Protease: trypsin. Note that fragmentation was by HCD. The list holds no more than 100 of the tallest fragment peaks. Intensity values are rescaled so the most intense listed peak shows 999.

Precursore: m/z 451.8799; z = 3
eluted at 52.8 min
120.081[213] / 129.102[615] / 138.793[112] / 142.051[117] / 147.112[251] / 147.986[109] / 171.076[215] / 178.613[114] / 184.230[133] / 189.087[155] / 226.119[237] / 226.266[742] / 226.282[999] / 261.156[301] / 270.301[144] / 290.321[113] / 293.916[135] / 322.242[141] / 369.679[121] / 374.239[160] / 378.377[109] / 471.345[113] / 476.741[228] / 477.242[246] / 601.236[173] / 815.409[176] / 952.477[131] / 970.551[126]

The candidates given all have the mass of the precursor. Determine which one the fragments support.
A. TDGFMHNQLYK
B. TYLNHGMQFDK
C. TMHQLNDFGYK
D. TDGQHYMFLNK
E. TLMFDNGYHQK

Answer: D
b and y ions matched in the spectrum: 1 for A, 1 for B, 1 for C, 6 for D and 1 for E.

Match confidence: high
Ions assigned:
  147.112 y1
  261.156 y2
  374.239 y3
  815.409 y6
  952.477 y7
  476.741 y7++
  129.102 y1-H2O
  189.087 a2
  120.081 imm. F
  477.242 y7++ iso1